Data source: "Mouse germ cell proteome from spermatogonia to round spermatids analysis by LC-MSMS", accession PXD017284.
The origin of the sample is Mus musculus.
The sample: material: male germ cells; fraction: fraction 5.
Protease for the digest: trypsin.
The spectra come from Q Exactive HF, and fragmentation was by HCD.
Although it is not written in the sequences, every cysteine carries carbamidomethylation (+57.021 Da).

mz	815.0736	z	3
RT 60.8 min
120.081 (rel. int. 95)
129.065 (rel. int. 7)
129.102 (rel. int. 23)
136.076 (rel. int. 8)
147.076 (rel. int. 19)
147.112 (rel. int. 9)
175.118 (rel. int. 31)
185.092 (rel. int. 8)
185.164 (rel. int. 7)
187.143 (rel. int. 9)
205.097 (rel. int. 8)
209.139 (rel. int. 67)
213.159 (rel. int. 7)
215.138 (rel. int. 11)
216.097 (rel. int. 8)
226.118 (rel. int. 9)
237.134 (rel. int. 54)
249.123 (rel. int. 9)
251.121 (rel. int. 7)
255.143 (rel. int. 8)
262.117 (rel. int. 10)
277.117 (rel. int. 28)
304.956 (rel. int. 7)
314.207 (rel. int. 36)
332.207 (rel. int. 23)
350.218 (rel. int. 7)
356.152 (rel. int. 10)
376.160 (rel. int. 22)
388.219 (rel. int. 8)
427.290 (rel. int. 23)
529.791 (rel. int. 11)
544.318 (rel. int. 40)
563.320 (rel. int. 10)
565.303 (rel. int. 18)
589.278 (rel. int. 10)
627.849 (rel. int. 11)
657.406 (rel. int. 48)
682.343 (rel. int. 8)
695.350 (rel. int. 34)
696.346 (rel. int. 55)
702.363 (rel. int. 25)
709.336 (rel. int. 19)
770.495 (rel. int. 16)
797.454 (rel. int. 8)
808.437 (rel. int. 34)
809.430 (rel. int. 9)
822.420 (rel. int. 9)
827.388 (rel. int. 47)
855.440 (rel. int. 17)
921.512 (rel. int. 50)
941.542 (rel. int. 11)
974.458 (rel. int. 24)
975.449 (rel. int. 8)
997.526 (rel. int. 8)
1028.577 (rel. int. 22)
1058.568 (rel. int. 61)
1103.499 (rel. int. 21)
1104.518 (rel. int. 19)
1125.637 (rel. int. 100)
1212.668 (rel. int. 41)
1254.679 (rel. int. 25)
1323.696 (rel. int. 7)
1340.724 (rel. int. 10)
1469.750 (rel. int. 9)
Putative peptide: HVLSQMMFEQSPSGNILGSRPK [99%]
Mods: none
Share of listed intensity explained: 59%
Backbone bonds with an ion: 15 of 21
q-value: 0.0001
Neutral mass: 2442.199 Da
Order not fixed by the main ion series: H1-V2, S4-Q5, G14-N15, G18-P21
Peaks accounted for: 120.081 imm(F), 129.102 y1-H2O+, 147.112 y1+, 185.092 internal SP, 185.164 internal VL-CO, 209.139 a2+, 213.159 internal VL, 216.097 internal SQ, 237.134 b2+, 249.123 internal FE-CO, 277.117 internal FE, 332.207 b3-H2O+, 350.218 b3+, 356.152 internal PSGN, 544.318 y5+, 563.320 y11++, 565.303 b5+, 657.406 y6+, 696.346 b6+, 770.495 y7+, 827.388 b7+, 941.542 y9+, 974.458 b8+, 1028.577 y10+, 1103.499 b9+, 1125.637 y11+, 1212.668 y12+, 1323.696 y13-NH3+, 1340.724 y13+, 1469.750 y14+